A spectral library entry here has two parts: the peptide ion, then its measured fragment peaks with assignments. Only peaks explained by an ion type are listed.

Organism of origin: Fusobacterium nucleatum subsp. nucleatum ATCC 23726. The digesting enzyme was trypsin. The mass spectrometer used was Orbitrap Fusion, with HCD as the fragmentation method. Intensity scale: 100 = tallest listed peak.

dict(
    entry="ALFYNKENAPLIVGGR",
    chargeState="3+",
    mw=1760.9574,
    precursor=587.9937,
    m_z=[157.134, 175.119, 185.129, 289.163, 388.232, 501.317, 614.400, 711.454, 896.533, 1025.577],
    intensity=[64, 60, 30, 31, 65, 70, 36, 100, 30, 29],
    ann=["a2", "y1", "b2", "y3", "y4", "y5", "y6", "y7", "y9", "y10"]
)
Certainty: 99%

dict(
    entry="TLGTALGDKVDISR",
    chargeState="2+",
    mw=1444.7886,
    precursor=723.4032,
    m_z=[175.119, 187.144, 201.124, 212.104, 215.140, 230.116, 254.153, 262.152, 272.160, 355.200, 373.206, 375.237, 408.224, 426.236, 444.245, 490.266, 501.784, 537.299, 537.806, 587.832, 589.335, 607.334, 616.337, 714.394, 717.430, 832.450, 872.448, 889.475, 1002.561, 1073.598, 1174.662, 1231.668],
    intensity=[20, 95, 11, 15, 34, 8, 8, 9, 19, 12, 12, 43, 10, 20, 10, 17, 11, 9, 10, 9, 15, 9, 35, 11, 45, 16, 8, 100, 51, 32, 10, 46],
    ann=["y1", "a2", "internal IS", "internal GTA-H2O", "b2", "internal GTA", "b3-H2O", "y2", "b3", "b4-H2O", "b4", "y3", "y7-NH3 2+", "b5-H2O", "b5", "y4", "y9 2+", "y10 2+", "y10 2+ isotope", "y11 2+", "y5", "y12-H2O 2+", "y12 2+", "p-H2O 2+", "y6", "y7", "y8-NH3", "y8", "y9", "y10", "y11", "y12"]
)
Certainty: 99%